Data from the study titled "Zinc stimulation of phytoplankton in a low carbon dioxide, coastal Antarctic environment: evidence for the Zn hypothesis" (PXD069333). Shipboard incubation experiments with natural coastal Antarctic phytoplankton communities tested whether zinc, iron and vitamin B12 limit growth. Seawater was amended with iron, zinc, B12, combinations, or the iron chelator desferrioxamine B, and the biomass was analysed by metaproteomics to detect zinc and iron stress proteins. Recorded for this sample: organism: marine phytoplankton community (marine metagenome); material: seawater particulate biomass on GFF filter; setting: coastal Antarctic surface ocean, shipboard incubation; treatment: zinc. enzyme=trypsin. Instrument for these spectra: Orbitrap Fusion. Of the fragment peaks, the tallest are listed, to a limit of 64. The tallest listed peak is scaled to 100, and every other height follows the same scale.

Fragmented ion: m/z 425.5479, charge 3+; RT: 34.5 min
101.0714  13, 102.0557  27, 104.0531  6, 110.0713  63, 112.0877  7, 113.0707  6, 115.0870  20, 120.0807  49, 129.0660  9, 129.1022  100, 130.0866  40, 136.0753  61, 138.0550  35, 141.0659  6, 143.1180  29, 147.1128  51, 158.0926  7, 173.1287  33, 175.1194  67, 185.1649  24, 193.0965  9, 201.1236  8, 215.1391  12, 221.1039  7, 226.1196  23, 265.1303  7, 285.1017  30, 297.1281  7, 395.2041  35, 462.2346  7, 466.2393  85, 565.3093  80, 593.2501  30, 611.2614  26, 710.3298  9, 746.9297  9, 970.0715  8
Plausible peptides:
1. M(ox)HPQTVVAGYR	0.99
Modified residues: oxidation on M1 | Monoisotopic mass: 1273.6237 Da | Error: -1.5 ppm | Matched intensity: 58%
What each peak is:
466.2393,y4
565.3093,y5
175.1194,y1
110.0713,immonium H
136.0753,immonium Y
395.2041,y3
173.1287,internal TV-CO
285.1017,b2
593.2501,b5-H2O
611.2614,b5
226.1196,internal PQ
101.0714,immonium Q
129.0660,internal AG
710.3298,b6
201.1236,internal TV
158.0926,y1-NH3
112.0877,immonium R-NH3
221.1039,b2-CH4SO
297.1281,b5-H2O++
104.0531,immonium M